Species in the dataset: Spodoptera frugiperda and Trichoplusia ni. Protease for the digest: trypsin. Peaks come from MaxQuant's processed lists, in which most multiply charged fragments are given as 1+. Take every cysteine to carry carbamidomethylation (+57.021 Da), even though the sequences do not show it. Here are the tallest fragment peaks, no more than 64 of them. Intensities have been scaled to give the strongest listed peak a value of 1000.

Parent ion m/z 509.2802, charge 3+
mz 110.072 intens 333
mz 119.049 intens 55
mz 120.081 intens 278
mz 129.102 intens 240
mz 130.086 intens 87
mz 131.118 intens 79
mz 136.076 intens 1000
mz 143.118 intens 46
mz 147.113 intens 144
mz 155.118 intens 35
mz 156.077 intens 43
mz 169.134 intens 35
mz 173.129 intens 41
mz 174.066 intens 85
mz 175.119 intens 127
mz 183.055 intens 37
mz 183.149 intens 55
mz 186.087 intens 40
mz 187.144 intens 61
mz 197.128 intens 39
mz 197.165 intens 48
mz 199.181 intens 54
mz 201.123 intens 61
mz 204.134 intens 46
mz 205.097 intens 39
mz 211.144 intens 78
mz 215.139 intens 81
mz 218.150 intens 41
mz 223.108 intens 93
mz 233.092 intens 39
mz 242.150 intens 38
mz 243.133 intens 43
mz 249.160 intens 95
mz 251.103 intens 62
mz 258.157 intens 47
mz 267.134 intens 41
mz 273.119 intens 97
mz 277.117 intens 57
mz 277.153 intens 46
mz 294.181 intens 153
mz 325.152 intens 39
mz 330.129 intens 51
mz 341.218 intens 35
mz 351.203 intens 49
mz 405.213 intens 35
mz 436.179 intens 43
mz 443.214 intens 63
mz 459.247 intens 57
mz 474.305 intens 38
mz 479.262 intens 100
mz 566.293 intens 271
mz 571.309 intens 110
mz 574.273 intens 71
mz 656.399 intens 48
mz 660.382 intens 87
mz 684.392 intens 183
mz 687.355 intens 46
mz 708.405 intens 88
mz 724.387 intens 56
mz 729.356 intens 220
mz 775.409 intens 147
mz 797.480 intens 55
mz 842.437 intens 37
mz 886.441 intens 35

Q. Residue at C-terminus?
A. Lysine, written K.

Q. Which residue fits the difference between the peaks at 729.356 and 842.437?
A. The separation is 113.081, consistent with leucine or isoleucine (L/I) at residue mass 113.084.

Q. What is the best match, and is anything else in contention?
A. KLEEALLYSGQFK
Est. probability: 0.99
Runners-up: -

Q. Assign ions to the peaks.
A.
120.081: imm. F
129.102: y(1)-H2O
130.086: y(1)-NH3
136.076: imm. Y
147.113: y(1)
186.087: int(GQ)
215.139: int(LE-CO)
223.108: int(YS-CO)
233.092: int(YS-H2O)
243.133: int(LE)
251.103: int(YS)
273.119: int(SGQ)
277.153: y(2)-NH3
294.181: y(2)
330.129: int(EEA)
405.213: y(3)-NH3
436.179: int(YSGQ)
443.214: int(LEEA)
479.262: y(4)
566.293: y(5)
571.309: b(5)
656.399: a(6)
684.392: b(6)
729.356: y(6)
797.480: b(7)
842.437: y(7)

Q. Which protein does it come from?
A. Uncharacterized protein LOC118277469 isoform X1 (LOC118277469, A0A9R0EX24, Spodoptera frugiperda), residues 8406 to 8418 (not unique: other genes encoding it, 2).

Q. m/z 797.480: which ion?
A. Assignment for m/z 797.480: b(7), i.e. the first 7 residues (KLEEALL), charge 1+.

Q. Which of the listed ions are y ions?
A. y1, y2, y4, y5, y6 and y7.